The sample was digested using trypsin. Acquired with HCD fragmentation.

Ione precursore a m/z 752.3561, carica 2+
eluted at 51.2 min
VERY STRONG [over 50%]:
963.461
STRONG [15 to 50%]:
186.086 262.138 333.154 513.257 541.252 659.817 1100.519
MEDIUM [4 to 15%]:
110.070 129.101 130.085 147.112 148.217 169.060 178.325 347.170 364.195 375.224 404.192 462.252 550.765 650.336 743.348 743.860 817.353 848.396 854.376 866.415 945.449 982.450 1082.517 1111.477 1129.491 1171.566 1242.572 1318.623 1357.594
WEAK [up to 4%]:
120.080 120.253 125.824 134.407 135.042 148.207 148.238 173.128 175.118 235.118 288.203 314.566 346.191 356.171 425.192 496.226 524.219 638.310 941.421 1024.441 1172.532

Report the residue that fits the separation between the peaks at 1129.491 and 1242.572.
Observed 113.081, residue mass 113.084, matched to leucine or isoleucine (L/I).

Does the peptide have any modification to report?
The answer is no.

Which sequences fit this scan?
GQFAHPTDSTSLDK
Match confidence: confident, 99%

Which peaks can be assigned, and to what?
110.070 [Imm-H]; 120.080 [Imm-F]; 129.101 [y1-18]; 130.085 [y1-17]; 147.112 [y1]; 169.060 [b2-17]; 186.086 [b2]; 235.118 [int. HP]; 262.138 [y2]; 333.154 [b3]; 347.170 [int. QFA]; 356.171 [int. FAH]; 375.224 [y3]; 404.192 [b4]; 425.192 [y8-17^2]; 462.252 [y4]; 513.257 [a5]; 524.219 [b5-17]; 541.252 [b5]; 550.765 [y10^2]; 638.310 [b6]; 650.336 [y6]; 659.817 [y12^2]; 743.348 [precursor-18^2]; 848.396 [y8-18]; 854.376 [b8]; 866.415 [y8]; 941.421 [b9]; 945.449 [y9-18]; 963.461 [y9]; 1024.441 [b10-18]; 1082.517 [y10-18]; 1100.519 [y10]; 1111.477 [b11-18]; 1129.491 [b11]; 1171.566 [y11]; 1242.572 [b12]; 1318.623 [y12]; 1357.594 [b13]

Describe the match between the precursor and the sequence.
The mass error is -1.7 ppm, as the calculated m/z is 752.3573.

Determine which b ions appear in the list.
b2, b3, b4, b5, b6, b8, b9, b11, b12 and b13.

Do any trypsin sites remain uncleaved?
The peptide contains none.

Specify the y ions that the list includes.
y1, y2, y3, y4, y6, y8, y9, y10, y11 and y12.